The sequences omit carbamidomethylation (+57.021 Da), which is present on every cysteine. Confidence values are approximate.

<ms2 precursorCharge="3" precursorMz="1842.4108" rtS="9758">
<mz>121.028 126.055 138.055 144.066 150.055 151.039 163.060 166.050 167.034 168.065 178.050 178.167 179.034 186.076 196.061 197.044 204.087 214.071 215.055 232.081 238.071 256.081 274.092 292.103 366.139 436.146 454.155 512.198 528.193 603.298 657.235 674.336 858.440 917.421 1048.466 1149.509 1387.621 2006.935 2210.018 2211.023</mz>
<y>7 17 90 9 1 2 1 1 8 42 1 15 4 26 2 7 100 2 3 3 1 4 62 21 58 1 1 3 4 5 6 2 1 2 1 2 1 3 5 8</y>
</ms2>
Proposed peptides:
  AVISMLNETMNEAPEETK with an N-glycan of about 3518 Da, composition not settled 90%
Precursor neutral mass: 5524.211 Da
Ion assignments: 138.055 (HexNAc fragment); 144.066 (HexNAc fragment); 168.065 (HexNAc-2H2O); 186.076 (HexNAc-H2O); 204.087 (HexNAc); 274.092 (NeuAc-H2O); 292.103 (NeuAc); 366.139 (HexHexNAc); 512.198 (HexHexNAcFuc); 528.193 (Hex2HexNAc); 603.298 (y5); 657.235 (HexHexNAcNeuAc); 674.336 (y6); 858.440 (b8); 917.421 (y8); 1048.466 (y9); 1149.509 (y10); 1387.621 (b13-17); 2006.935 (Y0); 2210.018 (Y1); 2211.023 (Y1 iso1)

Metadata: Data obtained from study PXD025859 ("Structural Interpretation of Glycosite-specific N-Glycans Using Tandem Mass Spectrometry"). The proteins underwent trypsin digestion. The fragmentation method was HCD, and the measurements were made on Orbitrap Fusion Lumos.